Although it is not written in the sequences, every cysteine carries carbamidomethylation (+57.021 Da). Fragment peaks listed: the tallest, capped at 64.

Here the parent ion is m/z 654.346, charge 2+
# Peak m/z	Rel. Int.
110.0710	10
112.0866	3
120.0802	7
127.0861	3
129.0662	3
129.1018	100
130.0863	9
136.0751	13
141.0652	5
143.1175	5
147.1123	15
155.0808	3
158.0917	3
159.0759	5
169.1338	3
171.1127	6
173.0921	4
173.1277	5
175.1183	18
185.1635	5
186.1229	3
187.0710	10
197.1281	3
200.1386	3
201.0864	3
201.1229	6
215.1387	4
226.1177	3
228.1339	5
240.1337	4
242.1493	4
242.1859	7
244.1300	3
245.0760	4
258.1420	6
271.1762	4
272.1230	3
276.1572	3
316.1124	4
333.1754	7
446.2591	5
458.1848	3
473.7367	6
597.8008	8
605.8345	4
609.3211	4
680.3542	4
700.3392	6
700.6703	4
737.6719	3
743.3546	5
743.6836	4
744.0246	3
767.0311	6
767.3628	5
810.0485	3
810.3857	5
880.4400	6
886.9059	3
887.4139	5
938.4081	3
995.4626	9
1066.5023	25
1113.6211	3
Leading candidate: LKADAE[Methyl]GYLGEK - 70%; LKAD[Methyl]AEGYLGEK - 5%
Localization is not certain.
Fragment assignments under the best match: 129.1018 is y1-H2O | 130.0863 is y1-NH3 | 136.0751 is Imm-Y | 147.1123 is y1 | 242.1859 is b2 | 258.1420 is y2-H2O | 272.1230 is internal AE[Methyl]G | 276.1572 is y2 | 333.1754 is y3 | 446.2591 is y4 | 597.8008 is y11²⁺ | 609.3211 is y5 | 880.4400 is y8 | 995.4626 is y9 | 1066.5023 is y10

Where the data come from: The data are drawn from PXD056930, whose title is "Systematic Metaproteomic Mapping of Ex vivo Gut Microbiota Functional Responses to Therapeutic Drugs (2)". Sample details: organism: human gut metagenome; material: feces (ex vivo cultured gut microbiota). The protease used was trypsin. The mass spectrometer used was Orbitrap Exploris 480, with HCD as the fragmentation method.